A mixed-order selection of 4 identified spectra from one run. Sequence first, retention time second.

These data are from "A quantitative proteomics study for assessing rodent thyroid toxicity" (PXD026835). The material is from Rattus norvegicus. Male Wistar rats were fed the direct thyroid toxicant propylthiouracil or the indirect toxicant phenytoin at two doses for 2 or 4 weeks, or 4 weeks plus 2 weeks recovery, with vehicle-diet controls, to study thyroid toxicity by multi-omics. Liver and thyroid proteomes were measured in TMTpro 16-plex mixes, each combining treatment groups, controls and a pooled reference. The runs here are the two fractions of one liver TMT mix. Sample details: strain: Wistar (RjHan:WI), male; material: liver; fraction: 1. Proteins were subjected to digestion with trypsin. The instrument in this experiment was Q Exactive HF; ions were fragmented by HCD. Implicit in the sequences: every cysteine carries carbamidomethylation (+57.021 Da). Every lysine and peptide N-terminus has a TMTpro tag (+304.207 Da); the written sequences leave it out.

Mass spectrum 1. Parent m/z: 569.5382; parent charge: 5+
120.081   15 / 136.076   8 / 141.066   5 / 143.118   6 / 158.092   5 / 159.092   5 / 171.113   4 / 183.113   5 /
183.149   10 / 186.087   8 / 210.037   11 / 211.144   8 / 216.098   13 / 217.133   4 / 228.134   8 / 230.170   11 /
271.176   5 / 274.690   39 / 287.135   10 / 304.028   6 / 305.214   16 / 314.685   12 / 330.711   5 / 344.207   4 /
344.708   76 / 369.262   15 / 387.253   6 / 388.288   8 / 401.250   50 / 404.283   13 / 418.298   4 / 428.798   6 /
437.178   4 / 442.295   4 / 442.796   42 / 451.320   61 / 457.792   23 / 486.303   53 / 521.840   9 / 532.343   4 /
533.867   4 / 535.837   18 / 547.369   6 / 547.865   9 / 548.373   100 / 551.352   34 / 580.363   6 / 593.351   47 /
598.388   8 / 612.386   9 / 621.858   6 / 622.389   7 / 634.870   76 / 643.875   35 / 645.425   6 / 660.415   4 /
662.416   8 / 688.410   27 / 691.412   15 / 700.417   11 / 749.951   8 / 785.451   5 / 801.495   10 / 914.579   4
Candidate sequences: {"VFHLLGVDTLVVTNAAGGLNPK": "confident"}
Fragment matches:
- 548.373: y2
- 344.708: b3²⁺
- 634.870: b9-H2O²⁺
- 451.320: y1
- 486.303: b6²⁺
- 401.250: b4²⁺
- 593.351: b8²⁺
- 274.690: y2²⁺
- 643.875: b9²⁺
- 551.352: b2
- 688.410: b3
- 457.792: b5²⁺
- 535.837: b7²⁺
- 305.214: cleaved tag
- 691.412: b10-H2O²⁺
- 120.081: imm(F)
- 216.098: int(TN)
- 404.283: b1
- 700.417: b10²⁺
- 287.135: int(TNA)
- 801.495: b4
- 749.951: b11²⁺
- 662.416: y3
- 186.087: int(NA)
- 228.134: int(LN)
- 143.118: int(LG-CO)
- 158.092: int(NA-CO)
- 914.579: b5
- 660.415: a3
- 171.113: int(LG)
RT: 116.6 min

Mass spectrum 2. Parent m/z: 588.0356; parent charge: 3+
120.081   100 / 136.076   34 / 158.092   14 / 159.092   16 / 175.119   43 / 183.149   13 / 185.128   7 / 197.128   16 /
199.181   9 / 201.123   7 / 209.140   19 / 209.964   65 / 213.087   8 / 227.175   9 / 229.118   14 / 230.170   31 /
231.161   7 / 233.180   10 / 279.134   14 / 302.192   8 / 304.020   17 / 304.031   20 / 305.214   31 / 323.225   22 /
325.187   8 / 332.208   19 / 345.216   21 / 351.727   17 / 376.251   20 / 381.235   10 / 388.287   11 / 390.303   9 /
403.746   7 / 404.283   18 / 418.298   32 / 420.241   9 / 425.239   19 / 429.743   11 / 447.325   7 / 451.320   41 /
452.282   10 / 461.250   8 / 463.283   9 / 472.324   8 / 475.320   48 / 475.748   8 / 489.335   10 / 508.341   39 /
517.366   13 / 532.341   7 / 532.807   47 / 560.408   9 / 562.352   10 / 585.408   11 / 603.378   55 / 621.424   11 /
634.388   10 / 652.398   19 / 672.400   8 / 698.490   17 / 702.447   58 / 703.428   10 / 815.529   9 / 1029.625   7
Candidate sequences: {"RLDFLDILLLAR": "confident"}
Fragment matches:
- 120.081: imm(F)
- 532.807: b6²⁺
- 175.119: y1
- 305.214: cleaved tag
- 345.216: b3²⁺
- 698.490: y6
- 158.092: y1-NH3
- 585.408: y5
- 472.324: y4
- 672.400: b3-NH3
- 231.161: b1²⁺
Another precursor seems to contribute: ALNVIVDLLGK (3+, m/z 588.38): y1 451.320, b2 489.335, y2 508.341, b3 603.378, y3 621.424, b4 702.447, b5 815.529, b7 1029.625
RT: 120.2 min

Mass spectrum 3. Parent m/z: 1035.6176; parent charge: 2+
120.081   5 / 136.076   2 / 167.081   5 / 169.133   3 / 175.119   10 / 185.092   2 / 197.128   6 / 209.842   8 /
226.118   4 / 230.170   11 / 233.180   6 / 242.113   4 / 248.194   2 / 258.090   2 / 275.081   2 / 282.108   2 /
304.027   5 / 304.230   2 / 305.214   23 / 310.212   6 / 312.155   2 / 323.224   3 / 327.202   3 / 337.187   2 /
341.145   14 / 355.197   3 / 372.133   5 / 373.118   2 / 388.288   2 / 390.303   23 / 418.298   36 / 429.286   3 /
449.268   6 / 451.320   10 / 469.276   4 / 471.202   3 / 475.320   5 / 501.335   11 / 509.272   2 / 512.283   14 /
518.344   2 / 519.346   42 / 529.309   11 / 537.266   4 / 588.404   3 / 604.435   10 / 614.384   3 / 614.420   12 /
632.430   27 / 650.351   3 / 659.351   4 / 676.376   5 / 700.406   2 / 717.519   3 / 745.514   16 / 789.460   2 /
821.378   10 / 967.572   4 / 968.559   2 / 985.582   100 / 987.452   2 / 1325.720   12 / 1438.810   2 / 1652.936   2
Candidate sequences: {"ITIIPQDPVLFPGSLR": "confident"}
Fragment matches:
- 985.582: y9
- 519.346: b2
- 418.298: b1
- 632.430: b3
- 390.303: a1
- 305.214: cleaved tag
- 745.514: b4
- 341.145: int(PQD)
- 512.283: y5-NH3
- 1325.720: y12
- 614.420: b3-H2O
- 529.309: y5
- 501.335: b2-H2O
- 175.119: y1
- 604.435: a3
- 197.128: int(PV)
- 310.212: int(PVL)
- 676.376: y6
- 120.081: imm(F)
- 659.351: y6-NH3
- 537.266: int(PQDPV)
- 967.572: y9-H2O
- 242.113: int(PGS)
- 226.118: int(PQ)
- 717.519: a4
- 169.133: int(PV-CO)
- 355.197: int(PGSL)
- 650.351: int(PQDPVL)
- 1438.810: y13
- 789.460: y7
- 1652.936: y15
- 968.559: y9-NH3
- 312.155: int(DPV)
RT: 109.3 min

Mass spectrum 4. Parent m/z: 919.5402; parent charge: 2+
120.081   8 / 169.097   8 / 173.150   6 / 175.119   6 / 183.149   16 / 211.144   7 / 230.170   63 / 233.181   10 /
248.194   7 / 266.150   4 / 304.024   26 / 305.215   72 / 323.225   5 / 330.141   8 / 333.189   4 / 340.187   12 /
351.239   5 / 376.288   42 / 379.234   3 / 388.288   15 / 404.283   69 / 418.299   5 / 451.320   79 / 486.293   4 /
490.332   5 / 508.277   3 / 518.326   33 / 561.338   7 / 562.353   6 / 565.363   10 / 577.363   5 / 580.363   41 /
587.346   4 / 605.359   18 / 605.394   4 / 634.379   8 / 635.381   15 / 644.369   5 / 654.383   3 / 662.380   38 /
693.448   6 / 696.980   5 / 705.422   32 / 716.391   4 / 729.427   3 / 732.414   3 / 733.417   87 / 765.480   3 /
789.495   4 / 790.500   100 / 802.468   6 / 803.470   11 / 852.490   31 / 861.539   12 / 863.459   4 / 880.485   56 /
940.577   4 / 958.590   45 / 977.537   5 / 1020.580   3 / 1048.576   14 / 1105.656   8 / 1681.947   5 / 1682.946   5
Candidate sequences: {"VNSGAFPAPIEK": "confident"}
Fragment matches:
- 790.500: y4
- 733.417: b5
- 451.320: y1
- 305.215: cleaved tag
- 404.283: b1
- 880.485: b6
- 958.590: y6
- 376.288: a1
- 580.363: y2
- 662.380: b4
- 518.326: b2
- 705.422: a5
- 852.490: a6
- 605.359: b3
- 183.149: int(PI-CO)
- 1048.576: b8
- 861.539: y5
- 340.187: int(PIE)
- 169.097: int(PA)
- 120.081: imm(F)
- 330.141: int(NSGA)
- 1105.656: y7
- 211.144: int(PI)
- 693.448: y3
- 562.353: y2-H2O
- 490.332: a2
- 577.363: a3
- 977.537: b7
- 644.369: b4-H2O
- 716.391: b5-NH3
- 940.577: y6-H2O
- 863.459: b6-NH3
- 587.346: b3-H2O
- 266.150: int(PAP)
- 1020.580: a8
- 508.277: int(PAPIE)
- 379.234: int(PAPI)
RT: 73.3 min